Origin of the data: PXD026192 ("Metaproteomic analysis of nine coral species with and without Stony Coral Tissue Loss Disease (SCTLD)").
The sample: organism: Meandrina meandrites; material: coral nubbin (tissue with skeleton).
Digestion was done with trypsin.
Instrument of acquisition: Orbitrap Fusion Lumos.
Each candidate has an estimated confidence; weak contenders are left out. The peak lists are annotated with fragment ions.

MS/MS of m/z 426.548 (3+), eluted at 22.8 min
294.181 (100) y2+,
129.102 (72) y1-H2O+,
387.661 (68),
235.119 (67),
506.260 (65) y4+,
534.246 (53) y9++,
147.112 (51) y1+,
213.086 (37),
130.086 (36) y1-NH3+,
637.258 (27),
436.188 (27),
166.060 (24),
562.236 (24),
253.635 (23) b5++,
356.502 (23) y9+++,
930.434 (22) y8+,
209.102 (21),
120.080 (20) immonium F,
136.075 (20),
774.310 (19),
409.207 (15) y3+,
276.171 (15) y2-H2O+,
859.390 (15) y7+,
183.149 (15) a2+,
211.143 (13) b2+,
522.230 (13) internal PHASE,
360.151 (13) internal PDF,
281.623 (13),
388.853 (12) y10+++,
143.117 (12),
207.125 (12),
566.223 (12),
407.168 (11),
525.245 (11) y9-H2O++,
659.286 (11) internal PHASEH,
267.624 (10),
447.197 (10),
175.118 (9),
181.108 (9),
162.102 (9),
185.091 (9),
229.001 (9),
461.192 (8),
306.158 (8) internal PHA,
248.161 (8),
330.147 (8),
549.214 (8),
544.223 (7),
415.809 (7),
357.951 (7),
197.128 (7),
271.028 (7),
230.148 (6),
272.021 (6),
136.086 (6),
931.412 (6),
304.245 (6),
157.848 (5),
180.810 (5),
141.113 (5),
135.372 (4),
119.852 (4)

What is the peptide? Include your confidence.
IPHASEHPDFK (0.99)